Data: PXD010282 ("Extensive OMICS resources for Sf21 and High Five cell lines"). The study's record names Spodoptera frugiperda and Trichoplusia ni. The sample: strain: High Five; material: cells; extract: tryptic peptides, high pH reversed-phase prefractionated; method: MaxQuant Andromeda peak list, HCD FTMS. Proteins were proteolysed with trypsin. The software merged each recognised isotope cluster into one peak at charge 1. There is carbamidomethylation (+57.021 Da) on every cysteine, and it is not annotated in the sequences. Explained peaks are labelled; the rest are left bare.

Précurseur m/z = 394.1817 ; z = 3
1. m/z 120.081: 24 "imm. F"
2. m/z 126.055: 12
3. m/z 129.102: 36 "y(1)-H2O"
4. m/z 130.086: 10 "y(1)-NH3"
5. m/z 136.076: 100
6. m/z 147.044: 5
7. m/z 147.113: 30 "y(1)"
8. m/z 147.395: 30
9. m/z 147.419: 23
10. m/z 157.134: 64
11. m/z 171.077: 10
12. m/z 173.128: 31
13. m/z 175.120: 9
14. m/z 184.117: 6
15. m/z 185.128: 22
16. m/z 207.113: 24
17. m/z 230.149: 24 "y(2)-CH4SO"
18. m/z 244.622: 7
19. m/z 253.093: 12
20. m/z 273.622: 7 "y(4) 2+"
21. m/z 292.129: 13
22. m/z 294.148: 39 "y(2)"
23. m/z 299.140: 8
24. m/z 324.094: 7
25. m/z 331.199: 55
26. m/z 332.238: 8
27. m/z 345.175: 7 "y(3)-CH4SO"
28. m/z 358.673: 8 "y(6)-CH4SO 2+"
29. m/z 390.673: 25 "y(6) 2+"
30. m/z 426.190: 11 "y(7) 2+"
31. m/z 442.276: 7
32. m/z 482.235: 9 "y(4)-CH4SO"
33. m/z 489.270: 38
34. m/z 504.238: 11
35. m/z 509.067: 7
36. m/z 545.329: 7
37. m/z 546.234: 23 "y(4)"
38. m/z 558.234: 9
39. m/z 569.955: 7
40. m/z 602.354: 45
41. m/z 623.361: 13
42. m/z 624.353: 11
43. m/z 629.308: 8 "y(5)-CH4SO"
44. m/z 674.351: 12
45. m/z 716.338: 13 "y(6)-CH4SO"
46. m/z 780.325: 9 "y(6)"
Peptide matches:
1. ESLASFHDM[Oxidation]K | firm
Modifications: oxidation on M9
Calculated monoisotopic mass: 1179.5230 Da
Precursor neutral mass: 1179.523 Da
Order not fixed by the main ion series: E1-L3, S5-F6, H7-D8